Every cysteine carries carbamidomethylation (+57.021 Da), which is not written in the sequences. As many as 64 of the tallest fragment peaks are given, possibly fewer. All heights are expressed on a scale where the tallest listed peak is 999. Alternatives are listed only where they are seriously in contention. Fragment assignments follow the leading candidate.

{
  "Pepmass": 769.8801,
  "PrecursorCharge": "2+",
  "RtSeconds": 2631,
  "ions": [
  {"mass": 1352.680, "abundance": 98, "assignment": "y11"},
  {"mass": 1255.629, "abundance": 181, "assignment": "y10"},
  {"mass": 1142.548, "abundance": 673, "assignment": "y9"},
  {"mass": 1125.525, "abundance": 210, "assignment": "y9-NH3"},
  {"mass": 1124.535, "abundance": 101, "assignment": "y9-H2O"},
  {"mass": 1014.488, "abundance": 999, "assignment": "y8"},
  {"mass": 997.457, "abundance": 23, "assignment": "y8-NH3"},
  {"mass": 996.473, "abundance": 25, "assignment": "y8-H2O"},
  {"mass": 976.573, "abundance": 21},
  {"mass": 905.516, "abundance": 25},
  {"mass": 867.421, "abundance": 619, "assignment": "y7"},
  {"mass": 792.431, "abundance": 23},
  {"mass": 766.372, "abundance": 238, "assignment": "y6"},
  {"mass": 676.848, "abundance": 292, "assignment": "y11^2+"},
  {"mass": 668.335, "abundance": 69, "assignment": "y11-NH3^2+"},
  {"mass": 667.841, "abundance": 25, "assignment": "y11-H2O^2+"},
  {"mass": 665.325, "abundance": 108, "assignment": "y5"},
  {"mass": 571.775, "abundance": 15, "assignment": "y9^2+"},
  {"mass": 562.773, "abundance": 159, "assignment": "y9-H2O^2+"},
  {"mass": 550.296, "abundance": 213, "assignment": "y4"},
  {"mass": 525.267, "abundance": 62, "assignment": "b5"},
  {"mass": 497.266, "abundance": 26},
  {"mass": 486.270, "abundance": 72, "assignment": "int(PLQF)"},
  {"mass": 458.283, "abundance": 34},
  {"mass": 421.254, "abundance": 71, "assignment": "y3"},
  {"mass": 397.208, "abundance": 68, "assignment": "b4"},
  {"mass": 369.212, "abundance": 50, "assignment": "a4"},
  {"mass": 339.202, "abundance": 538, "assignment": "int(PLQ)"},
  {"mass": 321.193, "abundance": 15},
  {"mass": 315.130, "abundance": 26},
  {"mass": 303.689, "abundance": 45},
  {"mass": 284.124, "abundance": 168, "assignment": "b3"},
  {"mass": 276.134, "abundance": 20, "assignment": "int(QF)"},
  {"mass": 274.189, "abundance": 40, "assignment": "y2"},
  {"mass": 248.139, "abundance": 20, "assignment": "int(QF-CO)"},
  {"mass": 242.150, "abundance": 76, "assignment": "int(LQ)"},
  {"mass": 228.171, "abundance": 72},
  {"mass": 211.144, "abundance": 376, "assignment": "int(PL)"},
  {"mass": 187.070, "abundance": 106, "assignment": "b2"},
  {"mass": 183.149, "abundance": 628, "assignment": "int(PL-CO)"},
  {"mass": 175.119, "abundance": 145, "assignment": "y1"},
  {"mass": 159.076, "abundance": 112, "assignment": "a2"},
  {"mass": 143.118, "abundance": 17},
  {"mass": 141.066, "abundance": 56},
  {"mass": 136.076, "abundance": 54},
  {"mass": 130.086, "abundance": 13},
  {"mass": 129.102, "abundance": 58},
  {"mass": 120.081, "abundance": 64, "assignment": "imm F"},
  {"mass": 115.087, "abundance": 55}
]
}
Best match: GEPLQFTTDEFVR (confidence 99%)
Modifications: none
Formula: C69H103N17O23
Backbone bonds with an ion: 11 of 12
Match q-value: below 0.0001
Precursor neutral mass: 1537.746 Da

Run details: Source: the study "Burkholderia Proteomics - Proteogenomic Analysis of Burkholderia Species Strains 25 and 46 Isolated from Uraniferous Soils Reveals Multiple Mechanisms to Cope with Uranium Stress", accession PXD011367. This one is from Burkholderia sp. H5.7(2011). Recorded for this sample: strain: SRS-46; genome: SAMN08567954; material: cells; treatment: uranyl nitrate; dose: 1000 µM uranium; time: 1 day; medium: 4 M medium with 0.04% yeast extract. The peptides come from proteins digested with trypsin. Mass spectrometer used: Q Exactive.